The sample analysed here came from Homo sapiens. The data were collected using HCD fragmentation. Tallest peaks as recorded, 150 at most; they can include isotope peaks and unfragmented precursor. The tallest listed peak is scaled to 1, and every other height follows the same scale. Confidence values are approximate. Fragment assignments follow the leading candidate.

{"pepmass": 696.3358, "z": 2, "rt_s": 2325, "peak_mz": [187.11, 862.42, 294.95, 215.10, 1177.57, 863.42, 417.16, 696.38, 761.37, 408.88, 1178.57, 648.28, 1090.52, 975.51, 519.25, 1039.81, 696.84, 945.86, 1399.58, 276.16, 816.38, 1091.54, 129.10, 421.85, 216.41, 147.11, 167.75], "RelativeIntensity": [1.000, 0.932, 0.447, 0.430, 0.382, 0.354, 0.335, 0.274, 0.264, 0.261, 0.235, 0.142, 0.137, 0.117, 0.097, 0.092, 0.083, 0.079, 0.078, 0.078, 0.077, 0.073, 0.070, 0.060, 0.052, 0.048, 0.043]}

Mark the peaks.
[(147.11, "y1 +K"), (276.16, "y2 +E"), (519.25, "y4 +QD"), (648.28, "y5 +E"), (761.37, "y6 +L"), (862.42, "y7 +T"), (975.51, "y8 +I"), (1090.52, "y9 +D"), (1177.57, "y10 +S"), (215.10, "b2 +DV"), (417.16, "b4 +SD"), (129.10, "y1-H2O"), (187.11, "a2"), (863.42, "y7 isotope"), (1091.54, "y9 isotope"), (1178.57, "y10 isotope")]

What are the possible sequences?
DVSDITLEQDEK - 0.99

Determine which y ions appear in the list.
y1, y2, y4, y5, y6, y7, y8, y9 and y10.

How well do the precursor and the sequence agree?
The theoretical value, m/z 696.3305, yields a relative error of +7.7 ppm.